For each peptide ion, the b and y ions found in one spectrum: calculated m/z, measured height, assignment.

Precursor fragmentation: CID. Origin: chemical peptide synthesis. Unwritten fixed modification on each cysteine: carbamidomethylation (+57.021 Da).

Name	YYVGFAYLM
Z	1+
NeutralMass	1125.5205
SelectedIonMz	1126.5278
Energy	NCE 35
idx	m/z	Relative	assignment
1	977.4767	100	b8
2	864.3926	48	b7
3	701.3293	28	b6
4	701.3327	28	y6
5	800.4011	11	y7
6	630.2922	3	b5
7	644.3112	2	y5
8	426.2024	2	b3
9	426.2057	2	y3
10	497.2428	1	y4
11	483.2238	1	b4
12	963.4645	1	y8
13	327.1339	1	b2

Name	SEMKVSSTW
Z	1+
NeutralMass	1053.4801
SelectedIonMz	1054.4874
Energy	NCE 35
idx	m/z	Relative	assignment
1	575.2858	100	b5
2	850.3975	93	b8
3	838.4128	76	y7
4	662.3178	47	b6
5	749.3498	37	b7
6	707.3723	24	y6
7	476.2173	23	b4
8	348.1224	6	b3
9	579.2773	6	y5
10	480.2089	1	y4
11	967.4553	1	y8
12	393.1768	1	y3
13	306.1448	1	y2

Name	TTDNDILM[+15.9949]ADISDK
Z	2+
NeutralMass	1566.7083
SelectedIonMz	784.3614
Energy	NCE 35
idx	m/z	Relative	assignment
1	908.4393	100	y8
2	795.3553	43	y7
3	648.3199	39	y6
4	1021.5234	26	y9
5	349.1718	25	y3
6	577.2828	22	y5
7	1365.6202	20	y12
8	1219.5511	18	b11
9	660.2835	17	b6
10	462.2558	17	y4
11	1136.5504	14	y10
12	1106.4670	14	b10
13	683.3138	12	y12^2
14	1250.5933	11	y11
15	547.1995	11	b5
16	920.4030	9	b8
17	773.3676	9	b7
18	991.4401	7	b9
19	1421.6101	4	b13
20	733.8376	4	y13^2
21	262.1397	3	y2
22	432.1725	3	b4
23	1306.5831	3	b12
24	511.2654	2	y9^2
25	318.1296	1	b3
26	454.7233	1	y8^2
27	398.1813	1	y7^2
28	568.7788	1	y10^2
29	1466.6680	1	y13

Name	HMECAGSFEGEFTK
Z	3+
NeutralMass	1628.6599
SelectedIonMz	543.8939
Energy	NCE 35
idx	m/z	Relative	assignment
1	525.1944	100	b9^2
2	581.2930	81	y5
3	710.3356	59	y6
4	501.2324	49	y9^2
5	429.2056	39	y7^2
6	629.2170	38	b5
7	742.2845	37	b13^2
8	618.2264	24	b11^2
9	773.2705	24	b7
10	387.1389	22	b7^2
11	460.6731	18	b8^2
12	472.7216	17	y8^2
13	524.2715	17	y4
14	857.4039	16	y7
15	686.2385	13	b6
16	395.2289	12	y3
17	691.7606	11	b12^2
18	315.1122	10	b5^2
19	343.6229	8	b6^2
20	558.1799	8	b4
21	269.1067	7	b2
22	944.4360	7	y8
23	355.6714	5	y6^2
24	1001.4575	5	y9
25	398.1493	4	b3
26	536.7509	4	y10^2
27	920.3389	4	b8
28	616.7662	4	y11^2
29	553.7051	3	b10^2
30	248.1605	3	y2
31	279.5936	3	b4^2
32	746.8078	2	y13^2
33	198.1181	2	y3^2
34	262.6394	1	y4^2
35	1049.3815	1	b9

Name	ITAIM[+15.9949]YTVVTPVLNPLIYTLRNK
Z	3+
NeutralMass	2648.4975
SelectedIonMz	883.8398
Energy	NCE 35
idx	m/z	Relative	assignment
1	871.0222	100	y15^2
2	1052.6119	69	y18^2
3	971.0802	68	y17^2
4	821.4880	67	y14^2
5	770.9641	53	y13^2
6	920.5564	46	y16^2
7	1182.6716	12	y20^2
8	1117.6729	11	y9
9	909.4750	9	b8
10	810.4066	9	b7
11	794.4519	8	y6
12	1008.5435	7	b9
13	709.3589	7	b6
14	1109.5911	5	b10
15	546.2956	4	b5
16	1218.1902	4	y21^2
17	631.3886	3	y5
18	616.3615	3	y10^2
19	399.2602	3	b4
20	559.3400	3	y9^2
21	1268.7140	3	y22^2
22	907.5359	2	y7
23	1231.7157	2	y10
24	1020.6201	2	y8
25	1206.6439	2	b11
26	1540.9210	2	y13
27	1418.7964	2	b13
28	286.1761	2	b3
29	1305.7123	2	b12
30	1344.7998	1	y11
31	722.4377	1	y12^2
32	417.2568	1	y3
33	530.3409	1	y4
34	261.1557	1	y2
35	454.2716	1	y7^2
36	1641.9686	1	y14
37	1443.8682	1	y12
38	1741.0371	1	y15
39	1532.8392	1	b14
40	316.1979	1	y5^2
41	1742.9761	1	b16
42	1629.8921	1	b15

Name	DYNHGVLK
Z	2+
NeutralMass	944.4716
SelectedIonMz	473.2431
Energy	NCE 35
idx	m/z	Relative	assignment
1	415.7296	100	y7^2
2	416.2867	100	y4
3	667.3886	49	y6
4	799.3734	44	b7
5	686.2892	31	b6
6	553.3456	30	y5
7	334.1979	18	y6^2
8	260.1969	13	y2
9	147.1128	10	y1
10	279.0975	8	b2
11	530.1994	7	b4
12	587.2208	5	b5
13	359.2653	3	y3
14	393.1405	2	b3
15	277.1765	2	y5^2
16	294.1141	1	b5^2
17	400.1903	1	b7^2
18	343.6483	1	b6^2
19	830.4519	1	y7

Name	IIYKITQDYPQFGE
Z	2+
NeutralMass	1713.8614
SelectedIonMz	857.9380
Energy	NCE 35
idx	m/z	Relative	assignment
1	1138.6143	100	b9
2	577.2617	96	y5
3	755.9006	43	b12^2
4	975.5510	27	b8
5	740.3250	26	y6
6	784.4114	17	b13^2
7	732.4655	16	b6
8	1363.7256	15	b11
9	983.4105	13	y8
10	744.8539	11	y12^2
11	1084.4581	10	y9
12	631.4178	10	b5
13	352.1503	6	y3
14	682.3665	6	b11^2
15	1197.5422	5	y10
16	518.3337	4	b4
17	1235.6670	2	b10
18	480.2089	2	y4
19	1325.6372	2	y11
20	1488.7006	2	y12
21	390.2387	2	b3
22	801.3959	2	y13^2
23	618.3372	1	b10^2
24	860.5240	1	b7
25	569.8108	1	b9^2
26	1510.7941	1	b12
27	663.3223	1	y11^2
28	488.2791	1	b8^2
29	1567.8156	1	b13
30	1601.7845	1	y13

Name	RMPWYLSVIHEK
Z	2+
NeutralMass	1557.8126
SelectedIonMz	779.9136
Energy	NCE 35
idx	m/z	Relative	assignment
1	706.8608	100	b11^2
2	1146.6128	87	b9
3	642.3395	48	b10^2
4	1033.5288	32	b8
5	1283.6718	20	b10
6	413.2143	19	y3
7	413.2451	19	y7^2
8	847.4283	16	b6
9	734.3443	13	b5
10	712.3988	11	y6
11	526.2984	10	y4
12	934.4604	8	b7
13	625.3668	6	y5
14	1412.7144	4	b11
15	701.8630	4	y11^2
16	1271.6783	4	y10
17	517.2680	4	b8^2
18	825.4828	4	y7
19	276.1554	4	y2
20	571.2809	3	b4
21	988.5462	3	y8
22	573.8101	3	b9^2
23	1402.7188	3	y11
24	288.1489	3	b2
25	636.3428	2	y10^2
26	424.2178	2	b6^2
27	467.7338	1	b7^2
28	356.7030	1	y6^2
29	385.2016	1	b3
30	1174.6255	1	y9

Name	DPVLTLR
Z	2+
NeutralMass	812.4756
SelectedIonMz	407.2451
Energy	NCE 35
idx	m/z	Relative	assignment
1	502.3347	100	y4
2	389.2507	86	y3
3	312.1554	62	b3
4	601.4032	41	y5
5	425.2395	31	b4
6	349.7316	18	y6^2
7	213.0870	17	b2
8	301.2052	14	y5^2
9	288.2030	10	y2
10	526.2871	5	b5
11	175.1190	4	y1
12	639.3712	1	b6
13	698.4559	1	y6

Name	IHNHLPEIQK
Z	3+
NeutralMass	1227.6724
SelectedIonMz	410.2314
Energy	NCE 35
idx	m/z	Relative	assignment
1	308.1717	100	b5^2
2	614.3508	67	y5
3	615.3362	40	b5
4	502.2521	33	b4
5	489.7720	17	y8^2
6	558.3015	14	y9^2
7	364.2211	11	y6^2
8	251.1503	10	b2
9	251.6297	10	b4^2
10	541.7907	7	b9^2
11	388.2554	4	y3
12	183.1002	3	b3^2
13	517.2980	3	y4
14	477.7614	2	b8^2
15	365.1932	2	b3
16	147.1128	2	y1
17	727.4349	2	y6
18	356.6981	1	b6^2
19	432.7505	1	y7^2
20	275.1714	1	y2
21	954.5156	1	b8
22	841.4315	1	b7
23	864.4938	1	y7
24	259.1526	1	y4^2
25	138.0893	1	y2^2
26	194.6314	1	y3^2
27	126.0788	1	b2^2
28	978.5367	1	y8
29	712.3889	1	b6

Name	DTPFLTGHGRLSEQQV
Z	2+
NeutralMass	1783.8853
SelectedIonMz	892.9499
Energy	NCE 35
idx	m/z	Relative	assignment
1	835.4365	100	y15^2
2	784.9126	81	y14^2
3	834.4105	74	b15^2
4	770.3812	29	b14^2
5	869.4152	13	b8
6	662.8521	11	y12^2
7	675.3348	11	b6
8	859.4632	8	y7
9	706.3519	8	b13^2
10	736.3862	6	y13^2
11	461.2031	4	b4
12	574.2871	4	b5
13	732.3563	4	b7
14	503.2460	4	y4
15	703.3621	4	y6
16	598.3146	3	b11^2
17	374.2034	2	y3
18	590.2780	2	y5
19	606.3100	2	y11^2
20	314.1347	1	b3
21	527.2755	1	y9^2
22	435.2112	1	b8^2

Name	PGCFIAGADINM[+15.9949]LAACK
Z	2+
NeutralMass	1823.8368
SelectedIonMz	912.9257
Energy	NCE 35
idx	m/z	Relative	assignment
1	1179.5497	100	y11
2	1250.5868	99	y12
3	646.3018	37	b6
4	1051.4911	37	y9
5	575.2646	33	b5
6	889.3873	25	b9
7	462.1806	25	b4
8	823.3801	24	y7
9	774.3604	24	b8
10	936.4641	22	y8
11	1122.5282	20	y10
12	1363.6708	20	y13
13	315.1122	14	b3
14	1447.6708	12	b14
15	449.2177	12	y4
16	378.1806	12	y3
17	1116.5143	11	b11
18	1002.4713	8	b10
19	1376.6337	8	b13
20	709.3372	7	y6
21	1510.7393	7	y14
22	307.1435	7	y2
23	562.3018	7	y5
24	1518.7080	6	b15
25	703.3232	6	b7
26	835.8886	4	y15^2
27	1263.5497	4	b12
28	864.3993	3	y16^2
29	1678.7386	2	b16
30	590.2784	2	y11^2
31	682.3391	1	y13^2
32	755.8733	1	y14^2
33	1670.7699	1	y15
34	526.2492	1	y9^2
35	1727.7914	1	y16

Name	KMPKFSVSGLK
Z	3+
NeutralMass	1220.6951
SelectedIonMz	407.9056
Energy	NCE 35
idx	m/z	Relative	assignment
1	481.7600	100	b9^2
2	481.7871	100	y9^2
3	547.3074	54	y10^2
4	369.2133	25	y7^2
5	590.3508	25	y6
6	503.3188	16	y5
7	243.1489	16	b4^2
8	737.4192	16	y7
9	433.2607	15	y8^2
10	538.3021	12	b10^2
11	485.2905	11	b4
12	147.1128	9	y1
13	260.1427	6	b2
14	260.1969	6	y2
15	357.1955	5	b3
16	317.2183	5	y3
17	316.6831	5	b5^2
18	360.1991	3	b6^2
19	295.6790	2	y6^2
20	159.1128	2	y3^2
21	404.2504	2	y4
22	865.5142	1	y8
23	962.5128	1	b9
24	962.5670	1	y9
25	719.3909	1	b6
26	453.2493	1	b8^2
27	252.1630	1	y5^2
28	632.3589	1	b5
29	202.6288	1	y4^2
30	818.4593	1	b7
31	179.1014	1	b3^2
32	905.4913	1	b8